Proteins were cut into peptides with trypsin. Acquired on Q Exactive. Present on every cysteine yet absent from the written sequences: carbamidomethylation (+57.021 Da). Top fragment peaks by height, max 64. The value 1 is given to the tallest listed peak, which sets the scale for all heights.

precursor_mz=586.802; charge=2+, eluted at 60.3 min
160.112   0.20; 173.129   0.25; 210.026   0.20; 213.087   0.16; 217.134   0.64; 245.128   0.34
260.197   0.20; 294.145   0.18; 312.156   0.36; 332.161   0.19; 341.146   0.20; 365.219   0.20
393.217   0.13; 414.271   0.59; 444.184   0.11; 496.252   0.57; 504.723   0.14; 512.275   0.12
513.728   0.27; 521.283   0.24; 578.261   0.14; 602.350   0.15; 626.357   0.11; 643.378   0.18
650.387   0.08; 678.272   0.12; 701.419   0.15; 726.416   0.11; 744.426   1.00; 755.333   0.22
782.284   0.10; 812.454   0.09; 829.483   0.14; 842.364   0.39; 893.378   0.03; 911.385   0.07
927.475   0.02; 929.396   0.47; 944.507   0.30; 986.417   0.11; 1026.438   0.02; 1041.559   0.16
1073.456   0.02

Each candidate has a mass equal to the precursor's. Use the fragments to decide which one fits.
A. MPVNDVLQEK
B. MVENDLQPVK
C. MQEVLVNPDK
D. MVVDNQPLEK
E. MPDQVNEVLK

Choice E, MPDQVNEVLK.

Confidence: 0.99
Interpreted peaks: 260.20 is y2; 602.35 is y5; 701.42 is y6; 829.48 is y7; 944.51 is y8; 1041.56 is y9; 521.28 is y9^2+; 812.45 is y7-17; 927.48 is y8-17; 512.28 is y9-18^2+